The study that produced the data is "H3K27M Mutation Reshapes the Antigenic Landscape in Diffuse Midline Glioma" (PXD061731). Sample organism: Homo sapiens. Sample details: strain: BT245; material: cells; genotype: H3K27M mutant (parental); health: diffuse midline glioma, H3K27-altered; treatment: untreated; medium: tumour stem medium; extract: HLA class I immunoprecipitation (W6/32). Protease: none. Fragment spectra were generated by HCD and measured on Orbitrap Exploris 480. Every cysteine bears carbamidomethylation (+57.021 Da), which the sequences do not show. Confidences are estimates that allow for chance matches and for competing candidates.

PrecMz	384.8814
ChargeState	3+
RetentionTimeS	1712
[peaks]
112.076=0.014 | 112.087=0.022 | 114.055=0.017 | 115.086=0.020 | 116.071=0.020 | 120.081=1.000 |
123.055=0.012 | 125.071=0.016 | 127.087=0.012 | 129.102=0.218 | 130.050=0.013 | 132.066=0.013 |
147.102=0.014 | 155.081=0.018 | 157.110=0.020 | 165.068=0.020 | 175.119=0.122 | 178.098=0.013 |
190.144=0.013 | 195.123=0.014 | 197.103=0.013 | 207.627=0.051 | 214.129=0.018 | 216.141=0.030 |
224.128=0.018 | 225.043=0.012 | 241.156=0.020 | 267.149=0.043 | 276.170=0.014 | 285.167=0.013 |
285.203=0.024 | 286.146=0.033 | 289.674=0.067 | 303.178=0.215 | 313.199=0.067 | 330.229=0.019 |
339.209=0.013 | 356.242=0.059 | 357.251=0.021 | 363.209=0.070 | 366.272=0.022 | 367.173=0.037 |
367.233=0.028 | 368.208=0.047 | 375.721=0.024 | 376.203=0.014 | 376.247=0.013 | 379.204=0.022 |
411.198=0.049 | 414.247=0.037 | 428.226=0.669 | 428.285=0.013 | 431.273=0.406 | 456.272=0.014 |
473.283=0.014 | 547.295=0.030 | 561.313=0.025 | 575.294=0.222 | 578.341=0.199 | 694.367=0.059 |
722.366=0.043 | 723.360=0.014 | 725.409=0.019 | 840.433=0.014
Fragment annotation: y1 = 175.119, y2 = 303.178, y3 = 431.273, y3^2 = 216.141, y4 = 578.341, y4^2 = 289.674, y5 = 725.409, y5^2 = 363.209, y6 = 840.433, b2 = 214.129, b3 = 313.199, b4 = 428.226, b5 = 575.294, b6 = 722.366, y1-H2O = 157.110, y2-H2O = 285.167, y3-NH3 = 414.247, y3-NH3^2 = 207.627, y4-NH3 = 561.313, b2-NH3 = 197.103, b4-NH3 = 411.198, a3 = 285.203, a5 = 547.295, a6 = 694.367, parent-NH3^3 = 379.204, FK internal = 276.170, imm. R-NH3 = 112.087, imm. F = 120.081
Candidate peptides:
* RGVDFFKQR [99%]
Modifications: none
Calculated monoisotopic mass: 1151.6200 Da
Backbone bonds with an ion: 7 of 8
Taxon: Homo sapiens
Measured neutral mass: 1151.622 Da
Order not fixed by the main ion series: R1-G2